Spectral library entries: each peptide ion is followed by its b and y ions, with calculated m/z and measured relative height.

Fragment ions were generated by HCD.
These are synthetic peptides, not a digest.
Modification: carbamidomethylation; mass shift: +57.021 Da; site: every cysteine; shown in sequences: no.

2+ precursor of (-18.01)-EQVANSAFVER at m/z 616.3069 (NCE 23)
175.119 | 140 [y1]
240.098 | 360 [b2]
304.162 | 250 [y2]
311.171 | 370 [y5^2+]
339.166 | 999 [b3]
403.230 | 370 [y3]
410.203 | 450 [b4]
496.762 | 110 [y9^2+]
524.246 | 170 [b5]
550.298 | 380 [y4]
611.278 | 300 [b6]
621.336 | 420 [y5]
682.315 | 70 [b7]
708.367 | 739 [y6]
822.410 | 909 [y7]
829.384 | 90 [b8]
893.448 | 719 [y8]
992.516 | 100 [y9]

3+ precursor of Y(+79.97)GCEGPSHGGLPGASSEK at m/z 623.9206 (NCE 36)
147.113 | 190 [y1]
276.155 | 80 [y2]
301.058 | 110 [b2]
338.169 | 430 [y7^2+]
363.187 | 130 [y3]
450.219 | 150 [y4]
461.089 | 529 [b3]
520.262 | 320 [y11^2+]
521.257 | 100 [y5]
541.674 | 10 [b10^2+]
563.778 | 60 [y12^2+]
578.278 | 310 [y6]
612.304 | 140 [y13^2+]
640.815 | 549 [y14^2+]
675.331 | 999 [y7]
705.336 | 120 [y15^2+]
785.352 | 60 [y16^2+]
788.415 | 70 [y8]
813.862 | 210 [y17^2+]
845.436 | 140 [y9]
902.458 | 400 [y10]
1039.517 | 90 [y11]
1082.340 | 130 [b10]
1126.549 | 60 [y12]
1195.424 | 60 [b11]
1280.623 | 10 [y14]

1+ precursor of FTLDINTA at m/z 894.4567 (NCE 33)
191.103 | 20 [y2]
249.123 | 480 [b2]
305.146 | 50 [y3]
362.207 | 50 [b3]
477.234 | 999 [b4]
533.257 | 30 [y5]
590.318 | 100 [b5]
704.361 | 60 [b6]
805.409 | 20 [b7]

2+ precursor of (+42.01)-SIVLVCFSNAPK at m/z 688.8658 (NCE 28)
147.113 | 30 [y1]
243.134 | 270 [b2]
244.166 | 300 [y2]
315.203 | 90 [y3]
342.202 | 999 [b3]
412.192 | 30 [y7^2+]
429.246 | 80 [y4]
455.286 | 559 [b4]
461.726 | 40 [y8^2+]
516.278 | 100 [y5]
518.268 | 40 [y9^2+]
554.355 | 180 [b5]
567.802 | 30 [y10^2+]
663.346 | 150 [y6]
714.385 | 20 [b6]
823.377 | 579 [y7]
922.445 | 649 [y8]
1035.529 | 440 [y9]
1133.566 | 90 [b10]
1134.598 | 110 [y10]

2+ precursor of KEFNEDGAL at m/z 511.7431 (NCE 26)
132.102 | 669 [y1]
203.139 | 120 [y2]
258.145 | 20 [b2]
260.160 | 30 [y3]
375.187 | 10 [y4]
382.167 | 30 [b6^2+]
405.213 | 60 [b3]
410.677 | 60 [b7^2+]
446.196 | 20 [b8^2+]
519.256 | 20 [b4]
618.273 | 10 [y6]
648.299 | 80 [b5]
763.326 | 80 [b6]
820.347 | 509 [b7]
891.384 | 999 [b8]

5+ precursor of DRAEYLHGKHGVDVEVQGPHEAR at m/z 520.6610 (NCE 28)
175.119 | 110 [y1]
246.156 | 180 [y2]
256.632 | 50 [y4^2+]
305.159 | 120 [y5^2+]
333.670 | 160 [y6^2+]
374.528 | 40 [y10^3+]
375.199 | 170 [y3]
397.699 | 90 [y7^2+]
403.204 | 50 [b10^3+]
412.870 | 70 [y11^3+]
422.211 | 180 [b11^3+]
443.214 | 190 [b7^2+]
445.893 | 549 [y12^3+]
447.233 | 390 [y8^2+]
455.234 | 999 [b12^3+]
471.725 | 40 [b8^2+]
472.215 | 280 [b4]
493.576 | 599 [b13^3+]
510.587 | 210 [y14^3+]
511.754 | 689 [y9^2+]
512.258 | 569 [y4]
526.599 | 380 [b14^3+]
535.773 | 130 [b9^2+]
561.289 | 370 [y10^2+]
569.613 | 340 [b15^3+]
572.292 | 470 [y16^3+]
602.636 | 140 [b16^3+]
604.302 | 70 [b10^2+]
609.310 | 240 [y5]
617.978 | 659 [y17^3+]
618.802 | 649 [y11^2+]
632.813 | 110 [b11^2+]
635.278 | 470 [b5]
645.322 | 60 [b17^3+]
655.673 | 60 [y18^3+]
664.329 | 70 [b18^3+]
666.332 | 500 [y6]
668.336 | 90 [y12^2+]
682.347 | 120 [b12^2+]
696.847 | 110 [y13^2+]
739.860 | 150 [b13^2+]
748.362 | 350 [b6]
794.390 | 250 [y7]
853.916 | 110 [b15^2+]
893.459 | 60 [y8]
1022.501 | 60 [y9]

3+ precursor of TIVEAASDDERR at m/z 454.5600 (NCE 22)
215.139 | 120 [b2]
314.207 | 10 [b3]
424.696 | 20 [y7^2+]
460.215 | 70 [y8^2+]
524.736 | 170 [y9^2+]
574.271 | 999 [y10^2+]
630.813 | 20 [y11^2+]

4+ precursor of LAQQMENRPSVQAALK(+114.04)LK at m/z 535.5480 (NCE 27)
147.113 | 230 [y1]
185.128 | 260 [b2]
260.197 | 210 [y2]
308.213 | 80 [y4^2+]
313.187 | 130 [b3]
343.732 | 70 [y5^2+]
379.250 | 60 [y6^2+]
441.246 | 140 [b4]
486.240 | 100 [b8^2+]
502.335 | 649 [y3]
572.286 | 80 [b5]
578.282 | 380 [b10^2+]
615.419 | 999 [y4]
627.332 | 40 [b16^3+]
627.817 | 330 [b11^2+]
652.355 | 60 [y16^3+]
676.034 | 90 [y17^3+]
686.456 | 679 [y5]
691.846 | 410 [b12^2+]
719.928 | 60 [y12^2+]
727.364 | 440 [b13^2+]
757.493 | 579 [y6]
762.883 | 80 [b14^2+]
849.970 | 130 [y14^2+]
913.999 | 100 [y15^2+]
971.473 | 110 [b8]

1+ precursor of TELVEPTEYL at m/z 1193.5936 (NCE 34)
132.102 | 110 [y1]
231.098 | 999 [b2]
295.165 | 240 [y2]
344.182 | 729 [b3]
424.208 | 40 [y3]
443.250 | 110 [b4]
525.255 | 40 [y4]
572.293 | 40 [b5]
622.308 | 350 [y5]

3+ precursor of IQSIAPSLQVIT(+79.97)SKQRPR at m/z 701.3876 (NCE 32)
175.119 | 40 [y1]
242.150 | 639 [b2]
272.172 | 120 [y2]
329.182 | 260 [b3]
386.233 | 50 [y6^2+]
556.331 | 50 [y4]
684.426 | 60 [y5]
703.387 | 70 [y11^2+]
771.458 | 160 [y6]
795.430 | 639 [y13^2+]
830.948 | 380 [y14^2+]
887.490 | 200 [y15^2+]
931.006 | 999 [y16^2+]
1065.557 | 70 [y8]

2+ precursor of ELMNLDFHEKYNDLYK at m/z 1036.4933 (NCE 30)
147.113 | 368 [y1]
243.134 | 683 [b2]
310.176 | 999 [y2]
374.174 | 263 [b3]
423.260 | 473 [y3]
488.217 | 263 [b4]
538.287 | 263 [y4]
601.301 | 158 [b5]
652.330 | 263 [y5]
678.833 | 210 [y10^2+]
716.328 | 210 [b6]
736.346 | 105 [y11^2+]
792.888 | 53 [y12^2+]
815.393 | 368 [y6]
825.367 | 158 [b13^2+]
849.910 | 368 [y13^2+]
881.909 | 158 [b14^2+]
915.430 | 579 [y14^2+]
943.488 | 315 [y7]
963.441 | 263 [b15^2+]
971.972 | 105 [y15^2+]
1000.456 | 263 [b8]
1072.531 | 368 [y8]
1129.498 | 210 [b9]
1209.590 | 631 [y9]
1257.593 | 105 [b10]
1356.658 | 368 [y10]
1471.685 | 263 [y11]
1649.726 | 158 [b13]

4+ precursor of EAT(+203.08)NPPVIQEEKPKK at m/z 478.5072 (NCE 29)
147.113 | 20 [y1]
201.087 | 40 [b2]
372.261 | 40 [y3]
431.591 | 90 [y11^3+]
443.753 | 10 [y7^2+]
500.295 | 20 [y8^2+]
500.355 | 10 [y4]
549.830 | 10 [y9^2+]
598.356 | 230 [y10^2+]
629.398 | 10 [y5]
646.882 | 999 [y11^2+]
703.904 | 60 [y12^2+]
758.441 | 20 [y6]
886.499 | 20 [y7]
999.583 | 20 [y8]
1195.704 | 20 [y10]